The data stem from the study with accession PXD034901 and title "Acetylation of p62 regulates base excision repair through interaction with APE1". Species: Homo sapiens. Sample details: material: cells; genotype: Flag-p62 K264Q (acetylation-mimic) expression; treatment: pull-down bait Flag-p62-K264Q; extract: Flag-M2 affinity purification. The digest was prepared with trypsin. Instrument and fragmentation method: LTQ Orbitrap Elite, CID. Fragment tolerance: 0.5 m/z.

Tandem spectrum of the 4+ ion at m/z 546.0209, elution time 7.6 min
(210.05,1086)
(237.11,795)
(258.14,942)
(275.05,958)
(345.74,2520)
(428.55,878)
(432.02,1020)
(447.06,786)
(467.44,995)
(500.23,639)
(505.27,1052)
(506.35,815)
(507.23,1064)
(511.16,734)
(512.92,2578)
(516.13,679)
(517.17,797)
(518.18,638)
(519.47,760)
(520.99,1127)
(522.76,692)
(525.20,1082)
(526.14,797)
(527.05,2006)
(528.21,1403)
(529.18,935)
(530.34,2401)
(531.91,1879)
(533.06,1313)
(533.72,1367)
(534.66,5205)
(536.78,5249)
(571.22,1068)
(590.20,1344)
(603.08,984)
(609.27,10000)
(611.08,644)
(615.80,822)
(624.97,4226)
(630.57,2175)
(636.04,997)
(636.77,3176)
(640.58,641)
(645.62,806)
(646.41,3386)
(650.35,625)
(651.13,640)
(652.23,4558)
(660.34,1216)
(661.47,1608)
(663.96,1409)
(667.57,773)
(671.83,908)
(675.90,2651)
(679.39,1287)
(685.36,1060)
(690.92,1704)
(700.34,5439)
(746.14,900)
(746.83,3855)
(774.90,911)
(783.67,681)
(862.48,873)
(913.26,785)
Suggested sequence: (+27.99)-KAEGGGGGGRPGAPAAGDGKTEQK
Assignment confidence: probable, 85%
Chemical formula: C88H145N31O34
Theoretical neutral mass: 2180.0570 Da
Precursor error: -1.2 ppm
From protein: Heterogeneous nuclear ribonucleoprotein U (HNRNPU, Q00839)
Protein's organism: Homo sapiens
Measured neutral mass: 2180.054 Da
Order not fixed by the main ion series: G6-R10, P11-A15, G17-D18, T21-E22, Q23-K24
Identified fragments: 275.05 = y2; 505.27 = y4; 345.74 = y6++; 862.48 = y8; 467.44 = y9++; 663.96 = y14++; 571.22 = y19+++; 590.20 = y20+++; 913.26 = y21++; 609.27 = y21+++; 652.23 = y22+++; 675.90 = y23+++; 428.55 = b10++; 624.97 = b15++; 660.34 = b16++; 746.83 = b18++; 774.90 = b19++; 636.77 = b22+++; 258.14 = y2-NH3; 210.05 = b2-H2O; 531.91 = b13-H2O++; 500.23 = a6; 615.80 = y13++ or b15-H2O++